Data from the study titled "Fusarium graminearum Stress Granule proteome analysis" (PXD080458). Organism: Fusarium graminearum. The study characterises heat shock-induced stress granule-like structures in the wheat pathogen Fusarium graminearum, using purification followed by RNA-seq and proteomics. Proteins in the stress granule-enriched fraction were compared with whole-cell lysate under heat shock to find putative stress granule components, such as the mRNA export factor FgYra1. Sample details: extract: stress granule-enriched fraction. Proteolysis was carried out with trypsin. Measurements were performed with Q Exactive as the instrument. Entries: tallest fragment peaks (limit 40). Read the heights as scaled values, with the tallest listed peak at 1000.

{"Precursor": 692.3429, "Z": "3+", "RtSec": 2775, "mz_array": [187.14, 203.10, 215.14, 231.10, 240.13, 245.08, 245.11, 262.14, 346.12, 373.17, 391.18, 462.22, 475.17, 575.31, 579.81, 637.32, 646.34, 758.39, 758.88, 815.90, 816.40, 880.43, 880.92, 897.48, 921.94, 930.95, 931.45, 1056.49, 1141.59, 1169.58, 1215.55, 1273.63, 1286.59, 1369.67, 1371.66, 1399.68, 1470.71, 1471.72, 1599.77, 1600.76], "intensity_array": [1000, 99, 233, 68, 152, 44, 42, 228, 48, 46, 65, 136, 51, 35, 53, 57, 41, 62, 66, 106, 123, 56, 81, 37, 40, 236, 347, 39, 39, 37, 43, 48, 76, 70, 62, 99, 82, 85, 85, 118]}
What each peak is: 187.14 is a2; 203.10 is int(TE-CO); 215.14 is b2; 231.10 is int(TE); 245.08 is int(ED); 245.11 is y2-NH3; 262.14 is y2; 346.12 is int(TED); 373.17 is y3-H2O; 391.18 is y3; 462.22 is y4; 475.17 is int(TEDE); 575.31 is y5; 579.81 is y10 2+; 637.32 is y11 2+; 646.34 is y6; 758.39 is y13 2+; 758.88 is y13 2+ isotope; 815.90 is y14 2+; 816.40 is y14 2+ isotope; 880.43 is y15 2+; 880.92 is y15 2+ isotope; 921.94 is y16-H2O 2+; 930.95 is y16 2+; 931.45 is y16 2+ isotope; 1141.59 is y10-NH3; 1273.63 is y11
Candidate: TLTEDEIDDRLQAIAEKD
P(correct): 99%
Not ruled out: none close
PTMs: none
Theoretical neutral mass: 2074.0066 Da
Mass error: +0.1 ppm
Share of listed intensity explained: 78%
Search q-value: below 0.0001
Neutral mass: 2074.007 Da
Order taken from the database: T1-L2, E6-I7, D9-Q12, K17-D18